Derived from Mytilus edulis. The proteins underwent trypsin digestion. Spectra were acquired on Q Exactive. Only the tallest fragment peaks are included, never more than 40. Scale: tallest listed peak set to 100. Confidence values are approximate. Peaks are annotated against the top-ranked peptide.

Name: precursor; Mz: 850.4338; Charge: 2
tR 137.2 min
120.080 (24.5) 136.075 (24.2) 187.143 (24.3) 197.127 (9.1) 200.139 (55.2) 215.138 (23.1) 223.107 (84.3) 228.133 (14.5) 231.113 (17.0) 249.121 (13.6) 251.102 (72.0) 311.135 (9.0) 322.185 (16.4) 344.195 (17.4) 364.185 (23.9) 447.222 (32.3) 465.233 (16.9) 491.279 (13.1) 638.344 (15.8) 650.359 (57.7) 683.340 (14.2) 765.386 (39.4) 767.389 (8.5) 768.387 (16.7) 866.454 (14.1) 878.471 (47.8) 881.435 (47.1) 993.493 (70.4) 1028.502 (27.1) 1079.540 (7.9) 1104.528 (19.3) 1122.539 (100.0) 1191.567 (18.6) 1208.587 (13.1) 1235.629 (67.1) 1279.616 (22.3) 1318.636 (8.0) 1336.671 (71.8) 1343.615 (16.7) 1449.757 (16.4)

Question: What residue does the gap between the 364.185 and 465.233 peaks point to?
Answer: Observed 101.048, residue mass 101.048, matched to threonine (T).

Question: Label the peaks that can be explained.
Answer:
120.08	imm. F
136.08	imm. Y
187.14	int LT-CO
197.13	int LT-H2O
215.14	int LT
223.11	a2
251.10	b2
322.19	y2
364.19	b3
447.22	b4-H2O
465.23	b4
650.36	y5
765.39	y6
878.47	y7
993.49	y8
1104.53	y9-H2O
1122.54	y9
1235.63	y10
1336.67	y11
1449.76	y12

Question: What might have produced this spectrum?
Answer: SYLTLEDIDTNIFR, 99%
Likely also present: NIQAEEM(ox)VEFSSGLK (2+, m/z 849.41): b2 228.13, y5 491.28, y6 638.34, y7 767.39, y8 866.45